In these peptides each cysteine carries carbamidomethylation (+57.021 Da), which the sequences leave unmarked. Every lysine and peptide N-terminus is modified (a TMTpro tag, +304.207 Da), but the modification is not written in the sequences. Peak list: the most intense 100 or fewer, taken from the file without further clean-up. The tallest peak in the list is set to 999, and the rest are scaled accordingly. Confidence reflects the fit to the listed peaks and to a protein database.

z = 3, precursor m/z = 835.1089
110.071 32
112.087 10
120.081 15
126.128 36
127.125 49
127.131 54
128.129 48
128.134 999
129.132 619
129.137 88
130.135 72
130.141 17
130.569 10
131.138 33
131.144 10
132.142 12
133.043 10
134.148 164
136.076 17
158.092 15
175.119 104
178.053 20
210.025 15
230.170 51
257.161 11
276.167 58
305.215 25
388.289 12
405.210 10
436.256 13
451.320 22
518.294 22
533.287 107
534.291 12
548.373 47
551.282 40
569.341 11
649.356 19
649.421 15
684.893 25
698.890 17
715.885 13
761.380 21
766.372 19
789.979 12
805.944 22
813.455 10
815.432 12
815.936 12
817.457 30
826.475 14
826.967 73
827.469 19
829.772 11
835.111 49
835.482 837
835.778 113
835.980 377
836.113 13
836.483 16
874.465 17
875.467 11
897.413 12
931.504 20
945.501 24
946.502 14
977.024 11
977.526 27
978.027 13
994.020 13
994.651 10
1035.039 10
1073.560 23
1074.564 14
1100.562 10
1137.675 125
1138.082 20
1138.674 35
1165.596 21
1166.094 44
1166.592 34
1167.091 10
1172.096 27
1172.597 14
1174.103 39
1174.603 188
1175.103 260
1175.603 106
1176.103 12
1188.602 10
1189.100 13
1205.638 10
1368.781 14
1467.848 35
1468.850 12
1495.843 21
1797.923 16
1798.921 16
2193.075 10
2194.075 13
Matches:
  MDSQMTKQALNEIETR, probability 99%
Modifications: only the fixed ones | Chemical formula: C92[13C]14H181N25[15N]4O35S2 | Calculated mass: 2502.3067 Da | Precursor error: -0.7 ppm | Cleavages seen: 12 of 15 | Taxon: Mus musculus | Stretches of unproven order: S3-Q4, T6-K7, N11-E12
Annotated peaks: R-NH3 immonium = 112.087, tag reporter = 126.128, tag reporter = 127.125, tag reporter = 127.131, tag reporter = 128.129, tag reporter = 128.134, tag reporter = 129.132, tag reporter = 129.137, tag reporter = 130.135, tag reporter = 130.141, tag reporter = 131.138, tag reporter = 131.144, tag reporter = 132.142, tag reporter = 134.148, y1-NH3 = 158.092, y1 = 175.119, y2 = 276.167, intact tag = 305.215, y3 = 405.210, b1 = 436.256, y4 = 518.294, b2 = 551.282, b7^2 = 715.885, y6 = 761.380, b4 = 766.372, b9^2 = 815.432, b9^2 isotope = 815.936, precursor^3 = 835.111, y7 = 874.465, y7 isotope = 875.467, b5 = 897.413, y8 = 945.501, y8 isotope = 946.502, y14^2 = 977.024, y9 = 1073.560, y9 isotope = 1074.564

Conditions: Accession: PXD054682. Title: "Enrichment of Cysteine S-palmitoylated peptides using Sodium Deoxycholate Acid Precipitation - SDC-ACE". Organisms in this study: Acyrthosiphon pisum and Mus musculus. Experimental condition: material: tissue membrane protein fraction (pooled TMT mix of six tissues); tmt channels: kidney, heart, brain, liver, brown adipose tissue, white adipose tissue (2 replicates each), tissue mixture; extract: SDC-ACE enriched de-palmitoylated peptides; method: TMTpro labelling, high pH RP fractionation, Orbitrap Exploris 480, HCD; fraction: high pH fraction 05. Proteolysis: trypsin. Spectra were acquired by HCD fragmentation.